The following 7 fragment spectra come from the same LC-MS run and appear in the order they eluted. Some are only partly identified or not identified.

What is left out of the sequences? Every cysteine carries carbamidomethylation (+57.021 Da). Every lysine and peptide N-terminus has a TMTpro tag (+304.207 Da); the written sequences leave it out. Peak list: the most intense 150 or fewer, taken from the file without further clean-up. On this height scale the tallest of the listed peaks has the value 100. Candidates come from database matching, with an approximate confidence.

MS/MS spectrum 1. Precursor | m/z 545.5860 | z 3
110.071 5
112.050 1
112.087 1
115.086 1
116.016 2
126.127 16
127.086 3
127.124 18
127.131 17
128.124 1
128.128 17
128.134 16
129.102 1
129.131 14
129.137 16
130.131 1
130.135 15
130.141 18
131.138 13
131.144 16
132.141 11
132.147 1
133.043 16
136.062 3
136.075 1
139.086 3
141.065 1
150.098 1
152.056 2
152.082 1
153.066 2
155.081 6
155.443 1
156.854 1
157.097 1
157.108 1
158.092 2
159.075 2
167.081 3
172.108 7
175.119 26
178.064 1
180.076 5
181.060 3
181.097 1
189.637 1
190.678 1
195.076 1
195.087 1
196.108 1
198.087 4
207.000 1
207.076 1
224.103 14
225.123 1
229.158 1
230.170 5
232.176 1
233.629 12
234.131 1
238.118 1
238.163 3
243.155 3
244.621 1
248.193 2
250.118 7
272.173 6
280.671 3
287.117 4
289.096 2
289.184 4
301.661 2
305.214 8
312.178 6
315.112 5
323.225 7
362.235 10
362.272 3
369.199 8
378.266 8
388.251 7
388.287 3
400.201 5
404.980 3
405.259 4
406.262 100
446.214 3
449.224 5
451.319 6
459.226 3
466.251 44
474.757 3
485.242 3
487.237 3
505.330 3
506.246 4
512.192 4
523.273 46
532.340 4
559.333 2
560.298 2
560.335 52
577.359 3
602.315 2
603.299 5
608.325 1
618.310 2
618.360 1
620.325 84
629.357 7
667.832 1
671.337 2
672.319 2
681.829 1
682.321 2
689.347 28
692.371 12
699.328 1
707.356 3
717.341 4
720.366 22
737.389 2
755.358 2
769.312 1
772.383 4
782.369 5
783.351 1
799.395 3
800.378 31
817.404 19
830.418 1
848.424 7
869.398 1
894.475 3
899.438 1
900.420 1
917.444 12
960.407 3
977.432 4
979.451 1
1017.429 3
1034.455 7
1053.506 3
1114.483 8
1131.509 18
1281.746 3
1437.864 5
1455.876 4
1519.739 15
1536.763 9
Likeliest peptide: TPGCQS[Phospho]PGPGHR (very strong)
PTMs: phosphorylation on S6
Chemical formula: C58[13C]7H105N20[15N]2O23PS
Precursor mass error: +0.3 ppm
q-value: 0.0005
From protein: Axin-1 (Axin1, O35625)
Peak labels: immonium H (110.07), immonium R-17 (112.09), tag reporter (126.13), PG-28 internal (127.09), tag reporter (127.12), tag reporter (127.13), tag reporter (128.12), tag reporter (128.13), tag reporter (128.13), tag reporter (129.13), tag reporter (129.14), tag reporter (130.13), tag reporter (130.14), tag reporter (130.14), tag reporter (131.14), tag reporter (131.14), tag reporter (132.14), tag reporter (132.15), immonium C(cam) (133.04), PG internal (155.08), y(1)-18 (157.11), y(1)-17 (158.09), y(1) (175.12), GH internal (195.09), y(4)^2 (233.63), y(4)^2+i (234.13), CQ internal (289.10), cleaved tag (305.21), y(2) (312.18), PGC internal (315.11), y(3) (369.20), a(1) (378.27), b(1) (406.26), PGPGH internal (446.21), y(4)-17 (449.22), y(4) (466.25), y(5)-17 (506.25), y(5) (523.27), a(3) (532.34), b(3) (560.34), y(6)-17 (603.30), y(6) (620.33), b(11)-98^2 (681.83), y(7)-98 (689.35), a(4) (692.37), b(4) (720.37), y(7)-18 (769.31), y(8)-98 (817.40), b(5)-18 (830.42), b(5) (848.42), b(6)-98 (917.44), y(9)-98 (977.43), y(10)-98 (1034.46), y(11)-98 (1131.51)

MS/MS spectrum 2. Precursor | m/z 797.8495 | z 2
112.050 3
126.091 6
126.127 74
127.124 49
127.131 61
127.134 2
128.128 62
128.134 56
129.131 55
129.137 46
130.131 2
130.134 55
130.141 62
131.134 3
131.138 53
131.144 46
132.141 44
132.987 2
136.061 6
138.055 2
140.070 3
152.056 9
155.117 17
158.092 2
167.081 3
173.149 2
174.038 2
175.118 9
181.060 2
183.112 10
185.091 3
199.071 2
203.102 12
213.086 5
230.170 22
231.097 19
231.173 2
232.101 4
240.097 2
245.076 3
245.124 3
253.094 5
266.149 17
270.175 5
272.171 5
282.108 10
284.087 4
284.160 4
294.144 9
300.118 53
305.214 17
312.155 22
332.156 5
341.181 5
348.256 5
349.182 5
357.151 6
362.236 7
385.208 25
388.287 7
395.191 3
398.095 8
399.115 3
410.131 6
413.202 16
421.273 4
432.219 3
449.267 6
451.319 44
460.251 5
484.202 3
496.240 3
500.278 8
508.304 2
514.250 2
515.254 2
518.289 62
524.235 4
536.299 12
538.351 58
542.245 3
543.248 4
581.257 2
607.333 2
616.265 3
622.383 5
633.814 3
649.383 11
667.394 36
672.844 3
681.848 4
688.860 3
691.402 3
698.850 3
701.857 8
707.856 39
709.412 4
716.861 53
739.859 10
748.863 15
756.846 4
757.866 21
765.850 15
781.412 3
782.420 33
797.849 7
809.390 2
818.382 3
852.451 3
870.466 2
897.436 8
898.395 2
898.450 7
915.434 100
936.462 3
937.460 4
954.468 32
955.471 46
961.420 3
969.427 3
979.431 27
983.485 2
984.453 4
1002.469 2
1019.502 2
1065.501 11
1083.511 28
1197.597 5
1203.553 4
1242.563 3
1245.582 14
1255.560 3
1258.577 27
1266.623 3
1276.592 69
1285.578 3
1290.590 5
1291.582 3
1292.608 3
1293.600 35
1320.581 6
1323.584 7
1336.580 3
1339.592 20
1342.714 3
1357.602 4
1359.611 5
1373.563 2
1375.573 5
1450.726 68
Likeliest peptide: GSS[Phospho]PPSAM[Oxidation]MSSR (weak) or GSS[Phospho]PPSAMM[Oxidation]SSR (very weak)
These differ only in where the modification sits.
From protein: Nuclear receptor coactivator 3 (Ncoa3, O09000)
Peak labels for the first candidate: tag reporter (126.13), tag reporter (127.12), tag reporter (127.13), tag reporter (127.13), tag reporter (128.13), tag reporter (128.13), tag reporter (129.13), tag reporter (129.14), tag reporter (130.13), tag reporter (130.13), tag reporter (130.14), tag reporter (131.13), tag reporter (131.14), tag reporter (131.14), tag reporter (132.14), y(1)-17 (158.09), y(1) (175.12), y(2)-17 (245.12), cleaved tag (305.21), y(3)-17 (332.16), y(3) (349.18), b(1) (362.24), a(2) (421.27), b(2) (449.27), b(3)-98 (518.29), b(3) (616.27), precursor-98^2 (748.86), precursor-64^2 (765.85), precursor^2 (797.85), y(8)-64 (818.38), b(7)-98 (870.47), y(9)-64 (915.43), y(9)-18 (961.42), y(9) (979.43)

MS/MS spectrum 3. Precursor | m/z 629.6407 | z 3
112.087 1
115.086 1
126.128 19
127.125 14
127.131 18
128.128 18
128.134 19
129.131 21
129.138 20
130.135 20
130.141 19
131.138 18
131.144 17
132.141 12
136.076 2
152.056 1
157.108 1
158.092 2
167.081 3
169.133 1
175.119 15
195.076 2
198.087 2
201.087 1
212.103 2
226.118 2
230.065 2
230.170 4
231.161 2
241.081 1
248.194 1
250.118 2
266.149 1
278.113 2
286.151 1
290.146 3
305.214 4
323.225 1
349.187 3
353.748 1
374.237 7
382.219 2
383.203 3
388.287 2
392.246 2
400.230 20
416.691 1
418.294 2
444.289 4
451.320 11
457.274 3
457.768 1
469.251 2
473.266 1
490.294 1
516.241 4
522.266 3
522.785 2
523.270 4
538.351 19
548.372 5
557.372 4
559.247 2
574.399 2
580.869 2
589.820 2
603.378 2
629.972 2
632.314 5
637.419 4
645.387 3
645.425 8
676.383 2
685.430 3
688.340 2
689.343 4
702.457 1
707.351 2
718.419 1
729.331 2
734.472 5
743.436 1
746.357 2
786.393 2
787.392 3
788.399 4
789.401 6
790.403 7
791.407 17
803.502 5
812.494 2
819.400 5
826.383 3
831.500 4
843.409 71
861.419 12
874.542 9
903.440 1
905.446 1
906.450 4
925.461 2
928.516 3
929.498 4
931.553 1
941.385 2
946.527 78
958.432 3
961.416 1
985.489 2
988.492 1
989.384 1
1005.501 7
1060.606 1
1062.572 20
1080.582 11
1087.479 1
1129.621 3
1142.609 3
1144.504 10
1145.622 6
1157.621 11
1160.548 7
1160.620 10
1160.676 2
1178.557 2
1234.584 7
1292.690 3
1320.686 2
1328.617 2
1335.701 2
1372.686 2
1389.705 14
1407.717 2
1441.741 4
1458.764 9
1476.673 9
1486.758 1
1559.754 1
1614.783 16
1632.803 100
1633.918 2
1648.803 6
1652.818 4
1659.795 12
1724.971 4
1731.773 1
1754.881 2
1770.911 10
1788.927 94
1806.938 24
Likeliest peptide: RLQEDPNYS[Phospho]PQR (very strong)
PTMs: phosphorylation on S9
Chemical formula: C71[13C]7H125N22[15N]2O28P
Precursor mass error: -0.3 ppm
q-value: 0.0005
From protein: Large proline-rich protein BAG6 (Bag6, Q9Z1R2)
Peak labels: immonium R-17 (112.09), tag reporter (126.13), tag reporter (127.13), tag reporter (127.13), tag reporter (128.13), tag reporter (128.13), tag reporter (129.13), tag reporter (129.14), tag reporter (130.14), tag reporter (130.14), tag reporter (131.14), tag reporter (131.14), tag reporter (132.14), immonium Y (136.08), y(1)-18 (157.11), y(1)-17 (158.09), y(1) (175.12), b(1)^2 (231.16), y(2)-17 (286.15), cleaved tag (305.21), y(3)-18 (382.22), y(3)-17 (383.20), y(3) (400.23), y(4)-98 (469.25), b(2)-17 (557.37), b(2) (574.40), y(5)-98 (632.31), b(3)-17 (685.43), b(3) (702.46), y(6)-98 (746.36), a(4) (803.50), b(4) (831.50), y(7)-98 (843.41), b(5)-18 (928.52), b(5)-17 (929.50), y(7) (941.39), b(5) (946.53), y(8)-98 (958.43), y(9)-98 (1087.48), a(7) (1129.62), b(7) (1157.62), a(8) (1292.69), b(8) (1320.69), y(11)-98 (1328.62), b(9)-98 (1389.71), b(10)-98 (1486.76)

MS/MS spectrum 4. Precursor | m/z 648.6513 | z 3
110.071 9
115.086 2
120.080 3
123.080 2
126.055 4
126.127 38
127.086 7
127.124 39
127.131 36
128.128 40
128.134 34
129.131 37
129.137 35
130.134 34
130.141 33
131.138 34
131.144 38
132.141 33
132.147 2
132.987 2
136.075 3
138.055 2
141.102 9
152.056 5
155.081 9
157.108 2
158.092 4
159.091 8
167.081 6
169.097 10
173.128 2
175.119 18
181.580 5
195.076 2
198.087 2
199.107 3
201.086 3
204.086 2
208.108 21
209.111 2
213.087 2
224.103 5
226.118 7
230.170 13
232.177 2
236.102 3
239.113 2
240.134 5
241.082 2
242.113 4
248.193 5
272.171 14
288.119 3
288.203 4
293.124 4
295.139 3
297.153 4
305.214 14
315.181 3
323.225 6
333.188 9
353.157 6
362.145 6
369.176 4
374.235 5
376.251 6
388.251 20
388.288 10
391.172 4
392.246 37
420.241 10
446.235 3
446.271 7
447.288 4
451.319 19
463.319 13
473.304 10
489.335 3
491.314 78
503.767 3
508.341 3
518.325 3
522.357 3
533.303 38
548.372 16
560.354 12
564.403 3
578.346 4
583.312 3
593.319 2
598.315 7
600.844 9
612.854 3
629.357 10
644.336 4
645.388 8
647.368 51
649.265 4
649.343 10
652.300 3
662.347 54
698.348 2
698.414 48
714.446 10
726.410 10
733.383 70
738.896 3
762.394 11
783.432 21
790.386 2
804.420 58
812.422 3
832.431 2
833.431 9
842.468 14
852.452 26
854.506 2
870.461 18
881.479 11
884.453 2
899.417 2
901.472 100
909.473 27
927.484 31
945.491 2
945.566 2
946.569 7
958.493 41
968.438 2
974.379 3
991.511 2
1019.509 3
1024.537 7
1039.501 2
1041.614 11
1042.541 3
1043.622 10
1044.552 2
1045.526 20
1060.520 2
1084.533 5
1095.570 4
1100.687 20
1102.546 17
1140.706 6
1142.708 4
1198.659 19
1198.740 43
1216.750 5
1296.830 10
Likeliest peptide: SVSS[Phospho]PGSGPAAESLGTR (very strong)
PTMs: phosphorylation on S4
Chemical formula: C71[13C]7H132N21[15N]2O32P
Precursor mass error: -0.1 ppm
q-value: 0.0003
From protein: Tripartite motif-containing protein 66 (Trim66, Q924W6)
Peak labels: tag reporter (126.13), PG-28 internal (127.09), tag reporter (127.12), tag reporter (127.13), tag reporter (128.13), tag reporter (128.13), tag reporter (129.13), tag reporter (129.14), tag reporter (130.13), tag reporter (130.14), tag reporter (131.14), tag reporter (131.14), tag reporter (132.14), tag reporter (132.15), PA-28 internal (141.10), PG internal (155.08), y(1)-18 (157.11), y(1)-17 (158.09), PA internal (169.10), y(1) (175.12), AE internal (201.09), PGS-18 internal (224.10), GPA internal (226.12), PAA internal (240.13), PGS internal (242.11), AES internal (288.12), GPAA internal (297.15), cleaved tag (305.21), y(3)-18 (315.18), y(3) (333.19), PAAE internal (369.18), b(1) (392.25), y(4) (446.27), a(2) (463.32), b(2)-18 (473.30), b(2) (491.31), y(5) (533.30), b(3) (578.35), y(6)-18 (644.34), y(6) (662.35), y(7) (733.38), y(8) (804.42), y(9)-17 (884.45), b(6) (899.42), y(9) (901.47), b(8)-98 (945.49), y(10) (958.49), b(7)-18 (968.44), b(9)-98 (1042.54), y(11) (1045.53), y(12)-18 (1084.53), y(12) (1102.55)

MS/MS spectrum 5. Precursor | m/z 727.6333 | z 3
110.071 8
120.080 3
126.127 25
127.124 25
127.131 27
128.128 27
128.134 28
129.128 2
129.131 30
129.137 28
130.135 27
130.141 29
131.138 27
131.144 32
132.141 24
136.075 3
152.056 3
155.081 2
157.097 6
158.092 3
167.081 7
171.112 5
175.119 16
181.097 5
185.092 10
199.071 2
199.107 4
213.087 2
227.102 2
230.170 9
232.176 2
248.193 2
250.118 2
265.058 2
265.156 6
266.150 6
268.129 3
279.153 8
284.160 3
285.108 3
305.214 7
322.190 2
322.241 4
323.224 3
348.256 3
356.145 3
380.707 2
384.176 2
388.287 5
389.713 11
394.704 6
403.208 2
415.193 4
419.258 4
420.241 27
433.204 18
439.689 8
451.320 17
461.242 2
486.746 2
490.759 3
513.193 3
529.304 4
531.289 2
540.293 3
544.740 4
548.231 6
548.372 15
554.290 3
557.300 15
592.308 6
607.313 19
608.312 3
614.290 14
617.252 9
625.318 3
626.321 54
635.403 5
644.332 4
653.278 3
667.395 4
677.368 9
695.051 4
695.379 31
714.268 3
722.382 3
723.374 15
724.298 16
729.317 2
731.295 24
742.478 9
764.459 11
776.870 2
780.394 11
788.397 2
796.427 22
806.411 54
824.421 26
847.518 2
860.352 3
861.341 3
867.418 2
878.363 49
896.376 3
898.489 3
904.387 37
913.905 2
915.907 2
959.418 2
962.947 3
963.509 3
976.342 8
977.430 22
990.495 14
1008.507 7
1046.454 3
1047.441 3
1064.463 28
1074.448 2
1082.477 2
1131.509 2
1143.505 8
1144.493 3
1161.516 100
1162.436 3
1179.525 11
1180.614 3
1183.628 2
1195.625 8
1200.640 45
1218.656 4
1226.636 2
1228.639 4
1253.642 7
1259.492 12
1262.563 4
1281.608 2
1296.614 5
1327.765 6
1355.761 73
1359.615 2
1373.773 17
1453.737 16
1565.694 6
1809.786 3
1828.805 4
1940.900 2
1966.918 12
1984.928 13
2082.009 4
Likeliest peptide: DHS[Phospho]PTPSVFNS[Phospho]DEER (very strong)
PTMs: phosphorylation on S3 and phosphorylation on S11
Chemical formula: C79[13C]7H132N22[15N]2O38P2
Precursor mass error: -0.2 ppm
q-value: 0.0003
From protein: Pre-mRNA 3'-end-processing factor FIP1 (Fip1l1, Q9D824)
Peak labels: immonium H (110.07), immonium F (120.08), tag reporter (126.13), tag reporter (127.12), tag reporter (127.13), tag reporter (128.13), tag reporter (128.13), tag reporter (129.13), tag reporter (129.13), tag reporter (129.14), tag reporter (130.14), tag reporter (130.14), tag reporter (131.14), tag reporter (131.14), tag reporter (132.14), PS-28 internal (157.10), y(1)-17 (158.09), PS-18 internal (167.08), PT-28 internal (171.11), y(1) (175.12), PT-18 internal (181.10), PS internal (185.09), PT internal (199.11), S[Phospho]P internal (265.06), PSV-18 internal (266.15), b(2)^2 (279.15), PSV internal (284.16), cleaved tag (305.21), y(3)-18 (415.19), b(1) (420.24), y(3) (433.20), y(7)-98^2 (439.69), b(6)-98^2 (461.24), a(2) (529.30), b(7)-18^2 (544.74), y(4) (548.23), b(8)-98^2 (554.29), b(2) (557.30), y(5)-98 (617.25), b(3)-98 (626.32), b(4)-98 (723.37), b(3) (724.30), y(6)-98 (731.30), b(5)-98 (824.42), y(7)-98 (878.36), b(5)-18 (904.39), y(7) (976.34), y(8)-98 (977.43), b(7)-98 (1008.51), y(9)-98 (1064.46), y(10)-98 (1161.52), y(9) (1162.44), y(10) (1259.49), y(11)-98 (1262.56), y(12)-98 (1359.62)

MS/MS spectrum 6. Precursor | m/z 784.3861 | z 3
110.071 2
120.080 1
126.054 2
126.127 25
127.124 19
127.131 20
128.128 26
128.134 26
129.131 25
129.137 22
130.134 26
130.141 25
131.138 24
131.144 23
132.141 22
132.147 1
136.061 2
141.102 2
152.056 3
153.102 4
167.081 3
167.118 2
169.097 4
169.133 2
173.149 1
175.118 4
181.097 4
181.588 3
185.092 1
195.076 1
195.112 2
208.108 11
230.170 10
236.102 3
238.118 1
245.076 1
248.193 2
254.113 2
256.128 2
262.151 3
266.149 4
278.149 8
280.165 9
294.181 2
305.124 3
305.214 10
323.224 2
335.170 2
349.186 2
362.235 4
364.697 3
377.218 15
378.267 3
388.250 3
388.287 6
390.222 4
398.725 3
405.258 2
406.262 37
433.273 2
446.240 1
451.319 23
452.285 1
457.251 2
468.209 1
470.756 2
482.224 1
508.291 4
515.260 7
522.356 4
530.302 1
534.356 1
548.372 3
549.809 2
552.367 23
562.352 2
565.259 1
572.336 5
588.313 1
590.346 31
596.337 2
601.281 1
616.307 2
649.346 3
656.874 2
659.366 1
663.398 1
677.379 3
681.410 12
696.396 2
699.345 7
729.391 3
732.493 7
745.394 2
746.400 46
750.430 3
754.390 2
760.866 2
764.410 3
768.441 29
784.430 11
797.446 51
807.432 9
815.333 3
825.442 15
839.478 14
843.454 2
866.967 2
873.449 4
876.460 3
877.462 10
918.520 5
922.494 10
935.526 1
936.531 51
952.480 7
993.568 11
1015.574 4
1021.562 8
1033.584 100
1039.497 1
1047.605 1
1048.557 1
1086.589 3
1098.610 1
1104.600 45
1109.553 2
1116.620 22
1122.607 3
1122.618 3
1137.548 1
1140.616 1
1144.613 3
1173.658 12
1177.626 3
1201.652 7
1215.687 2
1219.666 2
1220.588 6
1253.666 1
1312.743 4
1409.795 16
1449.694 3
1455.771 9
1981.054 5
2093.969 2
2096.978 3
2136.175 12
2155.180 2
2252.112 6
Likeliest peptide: TPSSS[Phospho]PPVT[Phospho]PPASETK (very strong)
PTMs: phosphorylation on S5 and phosphorylation on T9
Chemical formula: C84[13C]14H163N19[15N]4O38P2
Precursor mass error: +0.4 ppm
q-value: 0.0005
From protein: Denticleless protein homolog (Dtl, Q3TLR7)
Peak labels: tag reporter (126.13), tag reporter (127.12), tag reporter (127.13), tag reporter (128.13), tag reporter (128.13), tag reporter (129.13), tag reporter (129.14), tag reporter (130.13), tag reporter (130.14), tag reporter (131.14), tag reporter (131.14), tag reporter (132.14), tag reporter (132.15), PA-28 internal (141.10), PS-18 internal (167.08), PP-28 internal (167.12), PA internal (169.10), PS internal (185.09), PP internal (195.11), PAS-18 internal (238.12), PAS internal (256.13), PPA internal (266.15), PPV internal (294.18), cleaved tag (305.21), a(1) (378.27), b(1) (406.26), y(1) (451.32), PPASE internal (482.22), y(7)-18^2 (508.29), y(2)-18 (534.36), y(2) (552.37), a(3) (562.35), b(3)-18 (572.34), b(3) (590.35), y(10)-98^2 (656.87), b(4)-18 (659.37), y(3)-18 (663.40), b(4) (677.38), y(3) (681.41), b(5)-98 (746.40), y(4)-18 (750.43), y(11)^2 (754.39), y(4) (768.44), y(5) (839.48), b(6)-98 (843.45), y(6)-18 (918.52), y(6) (936.53), y(7)-18 (1015.57), y(7) (1033.58), a(8) (1109.55), y(8)-98 (1116.62), b(8) (1137.55), y(9)-98 (1215.69), b(9)-98 (1220.59), y(10)-98 (1312.74), y(11)-98 (1409.80)

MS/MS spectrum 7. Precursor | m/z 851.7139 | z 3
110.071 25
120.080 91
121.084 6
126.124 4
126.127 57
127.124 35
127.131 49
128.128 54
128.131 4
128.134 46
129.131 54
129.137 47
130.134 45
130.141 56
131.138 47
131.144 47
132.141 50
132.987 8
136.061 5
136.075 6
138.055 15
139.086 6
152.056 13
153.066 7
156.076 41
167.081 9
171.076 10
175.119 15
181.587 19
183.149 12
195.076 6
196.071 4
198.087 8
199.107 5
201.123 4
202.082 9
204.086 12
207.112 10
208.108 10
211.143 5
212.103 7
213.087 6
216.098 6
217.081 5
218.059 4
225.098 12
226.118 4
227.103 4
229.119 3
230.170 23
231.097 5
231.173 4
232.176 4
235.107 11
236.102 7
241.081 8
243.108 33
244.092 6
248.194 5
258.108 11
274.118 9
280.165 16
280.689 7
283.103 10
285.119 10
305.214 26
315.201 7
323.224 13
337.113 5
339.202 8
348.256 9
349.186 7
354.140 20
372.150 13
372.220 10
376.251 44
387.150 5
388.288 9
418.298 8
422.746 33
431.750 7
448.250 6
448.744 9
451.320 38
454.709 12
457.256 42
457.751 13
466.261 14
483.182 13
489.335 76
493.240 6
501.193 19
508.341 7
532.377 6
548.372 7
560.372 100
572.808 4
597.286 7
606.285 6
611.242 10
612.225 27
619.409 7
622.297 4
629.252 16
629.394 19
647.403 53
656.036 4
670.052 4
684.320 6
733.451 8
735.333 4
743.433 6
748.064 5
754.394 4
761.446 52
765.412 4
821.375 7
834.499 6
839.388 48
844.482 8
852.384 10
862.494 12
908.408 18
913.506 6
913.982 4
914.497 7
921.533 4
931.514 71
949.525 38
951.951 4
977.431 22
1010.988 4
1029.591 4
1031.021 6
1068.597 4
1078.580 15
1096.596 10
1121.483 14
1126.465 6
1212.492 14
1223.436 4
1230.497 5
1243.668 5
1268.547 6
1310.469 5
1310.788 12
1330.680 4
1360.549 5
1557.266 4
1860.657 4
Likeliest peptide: ALASNTSFFSGCS[Phospho]PIQEESH (moderate) or ALASNTSFFS[Phospho]GCSPIQEESH (very weak)
These differ only in where the modification sits.
From protein: Chromosome-associated kinesin KIF4 (Kif4, P33174)
Peak labels for the first candidate: immonium H (110.07), immonium F (120.08), immonium F+i (121.08), tag reporter (126.12), tag reporter (126.13), tag reporter (127.12), tag reporter (127.13), tag reporter (128.13), tag reporter (128.13), tag reporter (128.13), tag reporter (129.13), tag reporter (129.14), tag reporter (130.13), tag reporter (130.14), tag reporter (131.14), tag reporter (131.14), tag reporter (132.14), y(1) (156.08), PI-28 internal (183.15), NT-18 internal (198.09), SN internal (202.08), SF-28 internal (207.11), PI internal (211.14), NT internal (216.10), ES internal (217.08), GC internal (218.06), y(2)-18 (225.10), SF internal (235.11), y(2) (243.11), QE internal (258.11), cleaved tag (305.21), PIQ internal (339.20), a(1) (348.26), y(3)-18 (354.14), y(3) (372.15), b(1) (376.25), QEE internal (387.15), y(8)-98^2 (454.71), y(4)-18 (483.18), b(2) (489.34), y(4) (501.19), a(3) (532.38), b(3) (560.37), PIQEE internal (597.29), y(5)-18 (611.24), y(10)^2 (612.23), a(4) (619.41), y(5) (629.25), b(4)-18 (629.39), b(4) (647.40), PIQEES internal (684.32), a(5) (733.45), b(5)-18 (743.43), b(5) (761.45), y(7)-18 (821.38), a(6) (834.50), y(7) (839.39), b(6)-18 (844.48), b(6) (862.49), y(8)-98 (908.41), a(7) (921.53), b(7)-18 (931.51), b(7) (949.53), a(8) (1068.60), b(8)-18 (1078.58), b(8) (1096.60), y(11)-98 (1212.49), y(10) (1223.44), b(9) (1243.67), y(11) (1310.47)

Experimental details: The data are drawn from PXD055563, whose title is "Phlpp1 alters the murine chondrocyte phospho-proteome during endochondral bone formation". Species sampled: Mus musculus. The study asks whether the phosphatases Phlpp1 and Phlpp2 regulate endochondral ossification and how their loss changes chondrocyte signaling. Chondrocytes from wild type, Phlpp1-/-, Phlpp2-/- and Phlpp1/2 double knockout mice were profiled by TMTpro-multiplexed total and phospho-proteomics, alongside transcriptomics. Recorded for this sample: material: chondrocytes; extract: phosphopeptide enriched (Fe-NTA); fraction: 12. Digested with trypsin. The instrument was Orbitrap Fusion Lumos.